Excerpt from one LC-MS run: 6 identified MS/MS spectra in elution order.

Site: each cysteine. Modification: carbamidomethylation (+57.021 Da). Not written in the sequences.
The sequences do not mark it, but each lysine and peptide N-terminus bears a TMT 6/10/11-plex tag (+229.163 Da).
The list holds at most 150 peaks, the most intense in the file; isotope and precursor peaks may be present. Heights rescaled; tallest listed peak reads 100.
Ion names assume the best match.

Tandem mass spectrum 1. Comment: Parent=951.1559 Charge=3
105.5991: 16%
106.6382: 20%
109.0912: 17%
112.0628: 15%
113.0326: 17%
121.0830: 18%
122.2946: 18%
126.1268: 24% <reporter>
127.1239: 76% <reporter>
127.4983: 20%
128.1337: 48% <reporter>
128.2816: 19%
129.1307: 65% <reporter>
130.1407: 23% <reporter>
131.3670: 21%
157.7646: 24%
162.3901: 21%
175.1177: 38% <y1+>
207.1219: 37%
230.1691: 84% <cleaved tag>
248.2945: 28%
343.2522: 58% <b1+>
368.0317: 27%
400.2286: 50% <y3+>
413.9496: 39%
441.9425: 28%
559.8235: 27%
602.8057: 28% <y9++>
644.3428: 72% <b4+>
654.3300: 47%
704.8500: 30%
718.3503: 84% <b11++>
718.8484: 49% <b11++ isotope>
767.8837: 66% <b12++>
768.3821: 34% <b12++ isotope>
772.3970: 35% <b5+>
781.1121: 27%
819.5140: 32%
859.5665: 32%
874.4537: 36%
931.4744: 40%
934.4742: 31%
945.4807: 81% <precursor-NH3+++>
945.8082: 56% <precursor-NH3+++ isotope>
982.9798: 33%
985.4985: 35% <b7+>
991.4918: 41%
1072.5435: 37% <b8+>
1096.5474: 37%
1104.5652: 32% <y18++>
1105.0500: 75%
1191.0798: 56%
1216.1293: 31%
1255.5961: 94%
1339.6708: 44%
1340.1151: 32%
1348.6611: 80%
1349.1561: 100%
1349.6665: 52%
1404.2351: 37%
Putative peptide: LEGDQVNSPHEVLVEYQERPQR (very likely)

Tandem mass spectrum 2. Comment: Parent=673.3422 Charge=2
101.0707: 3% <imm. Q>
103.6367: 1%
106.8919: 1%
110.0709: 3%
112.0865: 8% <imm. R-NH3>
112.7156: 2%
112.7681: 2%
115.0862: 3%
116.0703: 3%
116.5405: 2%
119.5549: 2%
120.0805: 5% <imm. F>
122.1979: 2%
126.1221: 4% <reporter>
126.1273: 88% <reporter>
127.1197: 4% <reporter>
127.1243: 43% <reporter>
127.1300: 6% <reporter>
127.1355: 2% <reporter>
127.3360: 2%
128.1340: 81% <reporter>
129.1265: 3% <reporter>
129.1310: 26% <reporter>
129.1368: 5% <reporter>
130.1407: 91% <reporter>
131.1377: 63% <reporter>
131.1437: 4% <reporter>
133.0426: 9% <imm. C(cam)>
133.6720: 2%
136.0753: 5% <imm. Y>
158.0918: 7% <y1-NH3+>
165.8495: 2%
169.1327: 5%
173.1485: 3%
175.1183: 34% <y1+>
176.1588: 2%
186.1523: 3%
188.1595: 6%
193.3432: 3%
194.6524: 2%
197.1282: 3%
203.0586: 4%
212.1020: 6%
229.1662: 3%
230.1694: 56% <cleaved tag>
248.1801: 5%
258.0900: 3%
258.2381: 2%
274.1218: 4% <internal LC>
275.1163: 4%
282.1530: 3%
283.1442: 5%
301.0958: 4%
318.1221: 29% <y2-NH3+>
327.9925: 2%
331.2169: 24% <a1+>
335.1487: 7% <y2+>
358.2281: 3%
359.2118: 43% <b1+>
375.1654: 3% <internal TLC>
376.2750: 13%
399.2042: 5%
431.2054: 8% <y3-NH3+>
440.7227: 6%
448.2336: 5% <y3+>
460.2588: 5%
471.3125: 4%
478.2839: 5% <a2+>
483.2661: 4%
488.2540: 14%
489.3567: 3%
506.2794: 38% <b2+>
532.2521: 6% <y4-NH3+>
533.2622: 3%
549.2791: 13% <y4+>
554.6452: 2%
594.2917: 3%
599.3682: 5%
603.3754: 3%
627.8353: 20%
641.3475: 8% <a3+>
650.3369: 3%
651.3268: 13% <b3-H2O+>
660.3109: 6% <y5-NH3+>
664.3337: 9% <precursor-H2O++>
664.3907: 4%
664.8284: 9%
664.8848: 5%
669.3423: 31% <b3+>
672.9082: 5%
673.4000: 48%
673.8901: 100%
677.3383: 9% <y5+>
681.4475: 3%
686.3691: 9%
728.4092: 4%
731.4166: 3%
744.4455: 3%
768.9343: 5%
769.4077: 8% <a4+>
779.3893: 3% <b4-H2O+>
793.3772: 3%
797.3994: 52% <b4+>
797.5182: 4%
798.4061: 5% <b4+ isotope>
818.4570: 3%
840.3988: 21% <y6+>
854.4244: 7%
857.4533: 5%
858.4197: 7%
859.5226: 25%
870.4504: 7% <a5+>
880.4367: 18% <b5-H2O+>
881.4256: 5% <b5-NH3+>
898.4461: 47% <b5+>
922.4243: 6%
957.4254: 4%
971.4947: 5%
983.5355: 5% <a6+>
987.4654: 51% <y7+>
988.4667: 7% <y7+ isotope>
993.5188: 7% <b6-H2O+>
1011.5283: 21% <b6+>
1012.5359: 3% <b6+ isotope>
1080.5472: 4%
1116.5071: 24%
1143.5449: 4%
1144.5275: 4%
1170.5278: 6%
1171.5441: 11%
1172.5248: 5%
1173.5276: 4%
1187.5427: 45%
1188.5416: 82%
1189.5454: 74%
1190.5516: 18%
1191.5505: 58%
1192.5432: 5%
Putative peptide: EFYQTLCR (near certain)

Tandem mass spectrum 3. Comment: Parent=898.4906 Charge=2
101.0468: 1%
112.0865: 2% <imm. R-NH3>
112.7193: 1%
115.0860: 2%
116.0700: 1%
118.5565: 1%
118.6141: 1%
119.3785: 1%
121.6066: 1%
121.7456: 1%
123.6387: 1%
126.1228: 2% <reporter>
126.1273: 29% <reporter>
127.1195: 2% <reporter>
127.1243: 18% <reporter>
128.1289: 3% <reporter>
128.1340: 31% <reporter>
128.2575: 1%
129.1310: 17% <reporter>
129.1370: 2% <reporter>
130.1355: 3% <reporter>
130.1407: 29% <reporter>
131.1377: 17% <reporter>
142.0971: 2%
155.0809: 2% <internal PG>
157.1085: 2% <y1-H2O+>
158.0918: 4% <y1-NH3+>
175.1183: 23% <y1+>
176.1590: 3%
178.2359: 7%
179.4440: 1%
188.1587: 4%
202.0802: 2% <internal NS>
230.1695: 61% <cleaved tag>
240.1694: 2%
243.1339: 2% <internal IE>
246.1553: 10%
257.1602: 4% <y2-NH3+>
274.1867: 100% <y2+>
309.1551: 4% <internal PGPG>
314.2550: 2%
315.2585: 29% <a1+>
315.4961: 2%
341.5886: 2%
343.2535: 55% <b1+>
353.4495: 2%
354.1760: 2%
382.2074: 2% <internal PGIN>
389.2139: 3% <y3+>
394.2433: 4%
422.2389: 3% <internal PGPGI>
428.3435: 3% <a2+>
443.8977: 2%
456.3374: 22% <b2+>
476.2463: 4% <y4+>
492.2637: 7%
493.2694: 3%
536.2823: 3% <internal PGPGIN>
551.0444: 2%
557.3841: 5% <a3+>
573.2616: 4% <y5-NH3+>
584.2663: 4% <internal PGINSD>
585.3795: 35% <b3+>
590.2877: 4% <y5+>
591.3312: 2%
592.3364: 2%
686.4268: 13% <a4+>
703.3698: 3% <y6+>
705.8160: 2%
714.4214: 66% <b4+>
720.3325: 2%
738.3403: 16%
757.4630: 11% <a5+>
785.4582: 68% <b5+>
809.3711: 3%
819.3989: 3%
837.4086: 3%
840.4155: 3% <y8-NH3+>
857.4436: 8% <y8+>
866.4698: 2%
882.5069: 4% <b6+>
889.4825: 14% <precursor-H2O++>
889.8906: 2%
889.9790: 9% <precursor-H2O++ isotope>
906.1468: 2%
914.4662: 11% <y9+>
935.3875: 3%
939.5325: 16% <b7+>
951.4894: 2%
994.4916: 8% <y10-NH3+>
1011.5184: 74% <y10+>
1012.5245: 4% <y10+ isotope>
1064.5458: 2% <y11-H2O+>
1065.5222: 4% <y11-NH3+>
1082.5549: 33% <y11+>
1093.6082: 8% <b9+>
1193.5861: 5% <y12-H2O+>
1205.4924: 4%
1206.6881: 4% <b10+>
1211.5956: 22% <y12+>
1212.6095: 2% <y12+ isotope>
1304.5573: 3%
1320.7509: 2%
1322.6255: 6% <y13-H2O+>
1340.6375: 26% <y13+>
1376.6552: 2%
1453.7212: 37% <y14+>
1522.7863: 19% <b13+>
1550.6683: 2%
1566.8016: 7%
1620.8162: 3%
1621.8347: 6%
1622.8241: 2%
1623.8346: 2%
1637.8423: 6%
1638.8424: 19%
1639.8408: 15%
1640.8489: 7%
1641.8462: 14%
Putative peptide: IIEEAPGPGINSDVR (near certain)

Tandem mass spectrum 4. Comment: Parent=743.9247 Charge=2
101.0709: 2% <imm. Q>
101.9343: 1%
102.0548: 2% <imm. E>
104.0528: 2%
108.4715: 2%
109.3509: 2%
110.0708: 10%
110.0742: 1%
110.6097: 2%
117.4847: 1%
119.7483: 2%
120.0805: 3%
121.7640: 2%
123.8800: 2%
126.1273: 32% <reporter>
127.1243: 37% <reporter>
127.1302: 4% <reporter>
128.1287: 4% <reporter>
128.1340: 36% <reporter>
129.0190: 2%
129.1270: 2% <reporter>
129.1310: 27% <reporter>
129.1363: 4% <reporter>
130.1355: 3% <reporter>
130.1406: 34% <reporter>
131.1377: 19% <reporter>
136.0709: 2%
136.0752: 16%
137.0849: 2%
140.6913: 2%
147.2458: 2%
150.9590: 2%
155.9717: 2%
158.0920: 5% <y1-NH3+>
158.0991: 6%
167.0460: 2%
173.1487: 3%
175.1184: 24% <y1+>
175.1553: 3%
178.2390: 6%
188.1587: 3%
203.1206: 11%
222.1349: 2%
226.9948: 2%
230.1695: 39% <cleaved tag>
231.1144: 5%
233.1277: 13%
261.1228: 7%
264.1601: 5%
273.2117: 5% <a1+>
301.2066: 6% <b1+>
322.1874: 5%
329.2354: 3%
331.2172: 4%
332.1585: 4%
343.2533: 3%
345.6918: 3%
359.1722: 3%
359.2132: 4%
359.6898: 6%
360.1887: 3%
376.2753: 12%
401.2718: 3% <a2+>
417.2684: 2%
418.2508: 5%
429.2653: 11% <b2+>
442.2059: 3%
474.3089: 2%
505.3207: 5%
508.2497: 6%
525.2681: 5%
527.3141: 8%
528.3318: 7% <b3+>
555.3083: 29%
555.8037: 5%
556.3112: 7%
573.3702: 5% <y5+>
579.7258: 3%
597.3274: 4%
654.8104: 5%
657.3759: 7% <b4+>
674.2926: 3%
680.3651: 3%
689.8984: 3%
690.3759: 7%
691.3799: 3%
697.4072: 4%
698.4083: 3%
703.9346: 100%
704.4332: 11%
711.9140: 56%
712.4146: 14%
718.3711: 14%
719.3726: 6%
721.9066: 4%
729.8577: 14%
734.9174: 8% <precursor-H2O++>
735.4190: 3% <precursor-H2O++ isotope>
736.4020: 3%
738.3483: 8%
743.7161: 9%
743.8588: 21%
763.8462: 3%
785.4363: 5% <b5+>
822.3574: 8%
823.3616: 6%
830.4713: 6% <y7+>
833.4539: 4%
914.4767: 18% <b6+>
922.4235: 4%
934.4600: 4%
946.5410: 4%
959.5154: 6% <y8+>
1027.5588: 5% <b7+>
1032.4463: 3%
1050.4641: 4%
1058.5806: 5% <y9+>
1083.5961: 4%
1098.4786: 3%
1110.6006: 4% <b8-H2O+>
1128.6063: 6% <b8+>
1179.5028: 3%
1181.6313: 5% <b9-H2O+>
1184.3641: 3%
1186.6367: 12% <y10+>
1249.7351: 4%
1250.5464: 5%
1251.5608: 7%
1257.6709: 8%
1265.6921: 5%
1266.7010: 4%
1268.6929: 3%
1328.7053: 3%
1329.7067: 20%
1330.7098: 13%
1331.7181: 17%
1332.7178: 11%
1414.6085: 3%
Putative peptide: AQVEQELTALR (near certain)
Probably mixed in: TSHYPYAEEVMQLCDR (3+, m/z 743.35): 418.2508: b2+, 555.3083: b3+, 718.3711: b4+, 822.3574: y6+, 1050.4641: y8+, 1179.5028: y9+, 1250.5464: y10+

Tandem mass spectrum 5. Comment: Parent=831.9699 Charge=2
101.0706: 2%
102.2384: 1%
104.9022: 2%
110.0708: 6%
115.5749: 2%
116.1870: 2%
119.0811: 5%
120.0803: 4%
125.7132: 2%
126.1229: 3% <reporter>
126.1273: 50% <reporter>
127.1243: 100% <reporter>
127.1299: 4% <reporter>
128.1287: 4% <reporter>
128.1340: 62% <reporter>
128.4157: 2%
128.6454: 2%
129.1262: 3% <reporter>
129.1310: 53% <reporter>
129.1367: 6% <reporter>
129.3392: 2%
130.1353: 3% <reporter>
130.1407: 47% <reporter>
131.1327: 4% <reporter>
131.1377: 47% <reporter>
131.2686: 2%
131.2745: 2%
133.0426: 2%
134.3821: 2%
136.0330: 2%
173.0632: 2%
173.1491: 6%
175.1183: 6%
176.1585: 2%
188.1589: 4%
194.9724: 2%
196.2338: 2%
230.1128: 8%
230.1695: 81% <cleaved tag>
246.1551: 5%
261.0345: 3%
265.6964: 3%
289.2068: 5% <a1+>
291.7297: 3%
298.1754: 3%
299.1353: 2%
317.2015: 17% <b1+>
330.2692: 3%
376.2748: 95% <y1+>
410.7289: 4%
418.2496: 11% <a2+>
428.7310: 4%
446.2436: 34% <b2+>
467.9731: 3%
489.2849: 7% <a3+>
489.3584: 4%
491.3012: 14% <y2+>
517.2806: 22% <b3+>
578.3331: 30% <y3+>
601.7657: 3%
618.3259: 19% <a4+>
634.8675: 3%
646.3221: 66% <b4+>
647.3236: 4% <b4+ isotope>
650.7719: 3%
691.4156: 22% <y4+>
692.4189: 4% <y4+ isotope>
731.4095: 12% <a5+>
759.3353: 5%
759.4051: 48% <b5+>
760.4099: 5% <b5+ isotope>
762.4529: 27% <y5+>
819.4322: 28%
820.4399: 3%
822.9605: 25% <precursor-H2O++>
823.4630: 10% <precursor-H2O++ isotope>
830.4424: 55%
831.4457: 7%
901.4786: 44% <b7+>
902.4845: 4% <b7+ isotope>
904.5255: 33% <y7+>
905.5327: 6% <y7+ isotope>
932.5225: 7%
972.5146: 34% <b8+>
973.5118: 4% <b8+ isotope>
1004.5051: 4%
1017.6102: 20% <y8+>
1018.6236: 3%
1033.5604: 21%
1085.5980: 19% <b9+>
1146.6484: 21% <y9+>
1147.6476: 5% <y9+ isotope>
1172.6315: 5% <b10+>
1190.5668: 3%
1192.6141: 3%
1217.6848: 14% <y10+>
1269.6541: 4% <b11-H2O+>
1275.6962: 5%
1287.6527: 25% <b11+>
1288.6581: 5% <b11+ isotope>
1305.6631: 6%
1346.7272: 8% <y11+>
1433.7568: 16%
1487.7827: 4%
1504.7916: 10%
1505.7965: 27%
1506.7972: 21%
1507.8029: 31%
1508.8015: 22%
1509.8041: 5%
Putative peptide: SEAELAAALSDK (near certain)

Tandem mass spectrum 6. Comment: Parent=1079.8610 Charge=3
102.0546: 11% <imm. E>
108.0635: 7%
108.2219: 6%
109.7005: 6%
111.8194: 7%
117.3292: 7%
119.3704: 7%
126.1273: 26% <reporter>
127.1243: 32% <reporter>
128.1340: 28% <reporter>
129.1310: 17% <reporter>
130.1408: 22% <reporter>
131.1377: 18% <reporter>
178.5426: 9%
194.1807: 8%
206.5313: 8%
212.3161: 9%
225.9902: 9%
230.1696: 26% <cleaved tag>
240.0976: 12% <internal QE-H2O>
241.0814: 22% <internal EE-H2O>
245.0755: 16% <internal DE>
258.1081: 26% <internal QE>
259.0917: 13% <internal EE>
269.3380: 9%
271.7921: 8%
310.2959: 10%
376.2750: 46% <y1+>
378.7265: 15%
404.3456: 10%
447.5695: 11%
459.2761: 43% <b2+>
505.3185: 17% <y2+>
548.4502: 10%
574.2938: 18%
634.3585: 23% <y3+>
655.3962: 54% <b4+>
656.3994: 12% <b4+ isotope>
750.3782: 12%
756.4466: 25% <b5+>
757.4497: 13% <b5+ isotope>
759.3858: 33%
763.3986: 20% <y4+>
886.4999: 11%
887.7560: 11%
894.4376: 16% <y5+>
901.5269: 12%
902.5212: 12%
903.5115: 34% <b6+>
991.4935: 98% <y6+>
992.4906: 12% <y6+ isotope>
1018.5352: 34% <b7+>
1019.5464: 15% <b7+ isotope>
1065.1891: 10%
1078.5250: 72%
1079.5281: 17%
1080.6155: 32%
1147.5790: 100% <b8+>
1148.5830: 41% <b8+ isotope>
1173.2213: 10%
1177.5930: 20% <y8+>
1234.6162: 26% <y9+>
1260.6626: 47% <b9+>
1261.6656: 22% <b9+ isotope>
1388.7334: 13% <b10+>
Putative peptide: TQPVTFDEIQEVEEEGVSPMEEEK (near certain)

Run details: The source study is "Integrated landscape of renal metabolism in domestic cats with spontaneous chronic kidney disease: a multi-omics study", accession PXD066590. This one is from Felis catus. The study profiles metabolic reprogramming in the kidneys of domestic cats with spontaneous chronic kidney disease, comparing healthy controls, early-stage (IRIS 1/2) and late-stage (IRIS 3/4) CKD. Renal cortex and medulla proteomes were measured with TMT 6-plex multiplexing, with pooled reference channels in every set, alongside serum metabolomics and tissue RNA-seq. The sample: material: kidney cortex. Peptides were generated by digestion with trypsin. Which instrument? Orbitrap Fusion Lumos.